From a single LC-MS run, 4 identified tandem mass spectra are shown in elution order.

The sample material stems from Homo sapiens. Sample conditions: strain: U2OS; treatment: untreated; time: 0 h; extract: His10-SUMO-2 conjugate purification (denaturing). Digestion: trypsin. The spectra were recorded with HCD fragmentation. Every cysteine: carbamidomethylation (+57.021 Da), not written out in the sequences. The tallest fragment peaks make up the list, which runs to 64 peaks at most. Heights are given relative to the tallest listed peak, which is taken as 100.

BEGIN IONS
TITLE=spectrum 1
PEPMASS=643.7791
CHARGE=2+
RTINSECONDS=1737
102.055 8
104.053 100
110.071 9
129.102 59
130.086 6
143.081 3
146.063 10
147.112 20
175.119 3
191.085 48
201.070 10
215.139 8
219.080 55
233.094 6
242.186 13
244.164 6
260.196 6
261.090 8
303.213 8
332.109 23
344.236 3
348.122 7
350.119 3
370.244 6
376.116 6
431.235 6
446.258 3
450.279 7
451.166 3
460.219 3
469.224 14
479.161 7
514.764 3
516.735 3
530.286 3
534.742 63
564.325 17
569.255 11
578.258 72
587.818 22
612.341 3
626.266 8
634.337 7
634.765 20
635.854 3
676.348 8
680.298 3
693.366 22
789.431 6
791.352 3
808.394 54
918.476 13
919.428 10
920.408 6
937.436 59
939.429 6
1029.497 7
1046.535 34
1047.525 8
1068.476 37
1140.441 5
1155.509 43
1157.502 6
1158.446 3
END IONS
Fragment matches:
147.11  y1 +K
303.21  y2 +R
450.28  y3 +F
564.33  y4 +N
693.37  y5 +E
808.39  y6 +D
937.44  y7 +E
469.22  y7^2
1068.48  y8 +M
534.74  y8^2
1155.51  y9 +S
578.26  y9^2
219.08  b2 +MS
350.12  b3 +M
479.16  b4 +E
1140.44  b9
129.10  y1-H2O
130.09  y1-NH3
919.43  y7-H2O
920.41  y7-NH3
460.22  y7-H2O^2
569.26  y9-H2O^2
201.07  b2-H2O
332.11  b3-H2O
191.09  a2
451.17  a4
233.09  ME-CO internal
261.09  ME internal
348.12  SME internal
376.12  MED internal
102.06  imm. E
104.05  imm. M
What it could be:
1. MSMEDENFRK, near certain, 99%
Error: +0.4 ppm
Protein match: Zinc finger CCCH domain-containing protein 14 (ZC3H14, Q6PJT7)

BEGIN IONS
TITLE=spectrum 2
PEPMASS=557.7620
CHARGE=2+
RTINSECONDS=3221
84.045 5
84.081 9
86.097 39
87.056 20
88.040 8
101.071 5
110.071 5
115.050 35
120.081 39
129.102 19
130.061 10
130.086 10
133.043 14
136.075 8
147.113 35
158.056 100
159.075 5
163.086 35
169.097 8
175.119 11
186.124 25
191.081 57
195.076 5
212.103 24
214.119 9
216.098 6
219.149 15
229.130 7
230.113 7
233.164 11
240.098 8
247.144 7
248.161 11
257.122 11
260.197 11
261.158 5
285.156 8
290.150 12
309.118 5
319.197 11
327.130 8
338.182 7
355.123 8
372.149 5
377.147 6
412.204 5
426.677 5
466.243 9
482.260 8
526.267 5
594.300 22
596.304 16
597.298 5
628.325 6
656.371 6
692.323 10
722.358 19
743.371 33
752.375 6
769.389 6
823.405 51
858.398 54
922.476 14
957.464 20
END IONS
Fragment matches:
147.11  y1 +K
248.16  y2 +T
319.20  y3 +A
482.26  y4 +Y
596.30  y5 +N
743.37  y6 +F
858.40  y7 +D
957.46  y8 +V
158.06  b1 +(+43.01)-N
257.12  b2 +V
372.15  b3 +D
129.10  y1-H2O
130.09  y1-NH3
240.10  b2-NH3
355.12  b3-NH3
130.06  a1
229.13  a2
377.15  DFN internal
84.08  imm. K-NH3
87.06  imm. N
88.04  imm. D
120.08  imm. F
136.08  imm. Y
What it could be:
1. (+43.01)-NVDFNYATK, near certain, 99%
Error: +0.3 ppm
Protein match: Ataxin-2-like protein (ATXN2L, Q8WWM7)

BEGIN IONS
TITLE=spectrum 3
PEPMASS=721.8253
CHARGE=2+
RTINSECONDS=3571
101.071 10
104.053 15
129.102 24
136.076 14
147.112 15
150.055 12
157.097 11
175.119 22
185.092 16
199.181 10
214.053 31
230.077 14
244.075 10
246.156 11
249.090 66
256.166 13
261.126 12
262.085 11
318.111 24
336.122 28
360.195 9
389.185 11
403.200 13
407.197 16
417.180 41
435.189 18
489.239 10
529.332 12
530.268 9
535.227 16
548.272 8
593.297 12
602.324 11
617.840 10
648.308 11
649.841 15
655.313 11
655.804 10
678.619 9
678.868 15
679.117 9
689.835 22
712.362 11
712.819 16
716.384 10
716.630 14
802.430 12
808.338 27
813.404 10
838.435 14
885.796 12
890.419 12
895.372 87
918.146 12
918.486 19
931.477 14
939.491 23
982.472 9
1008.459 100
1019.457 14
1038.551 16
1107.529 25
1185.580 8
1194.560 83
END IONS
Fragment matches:
175.12  y1 +R
246.16  y2 +A
535.23  y4 +CE
648.31  y5 +I
808.34  y6 +C
895.37  y7 +S
1008.46  y8 +L
1107.53  y9 +V
1194.56  y10 +S
249.09  b2 +TM(+15.99)
336.12  b3 +S
435.19  b4 +V
548.27  b5 +L
185.09  b2-CH4SO
318.11  b3-H2O
417.18  b4-H2O
530.27  b5-H2O
890.42  b8-H2O
407.20  a4
712.82  precursor-H2O^2
104.05  imm. M
What it could be:
1. TM(+15.99)SVLSCICEAR, near certain, 99%
Error: -0.2 ppm
Protein match: TP53-binding protein 1 (TP53BP1, Q12888)

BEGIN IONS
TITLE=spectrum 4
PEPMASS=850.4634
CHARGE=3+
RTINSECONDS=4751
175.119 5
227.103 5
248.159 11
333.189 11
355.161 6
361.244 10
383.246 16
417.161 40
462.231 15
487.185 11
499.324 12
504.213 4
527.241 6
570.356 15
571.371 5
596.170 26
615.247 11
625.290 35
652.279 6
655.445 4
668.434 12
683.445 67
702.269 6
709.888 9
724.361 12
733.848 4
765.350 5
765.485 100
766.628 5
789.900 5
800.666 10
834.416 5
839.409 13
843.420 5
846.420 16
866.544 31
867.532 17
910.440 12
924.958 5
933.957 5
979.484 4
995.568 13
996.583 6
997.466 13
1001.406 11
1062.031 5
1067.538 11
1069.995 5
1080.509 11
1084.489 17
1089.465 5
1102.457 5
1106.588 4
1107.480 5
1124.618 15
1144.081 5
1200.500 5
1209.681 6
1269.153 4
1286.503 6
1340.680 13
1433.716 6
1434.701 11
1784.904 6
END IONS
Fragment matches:
248.16  y2 +TK
361.24  y3 +L
571.37  y5 +PL
668.43  y6 +P
765.49  y7 +P
383.25  y7^2
866.54  y8 +T
995.57  y9 +E
1124.62  y10 +E
1340.68  y12 +SE
933.96  y17^2
499.32  b5
570.36  b6 +A
683.45  b7 +L
1209.68  b12
1784.90  b17
924.96  y17-H2O^2
655.45  a7
227.10  PE internal
355.16  PEQ internal
417.16  ASEE internal
What it could be:
1. KASLVALPEQTASEEETPPPLLTK, near certain, 99%
Error: +1.9 ppm
Protein match: Apoptotic chromatin condensation inducer in the nucleus (ACIN1, Q9UKV3)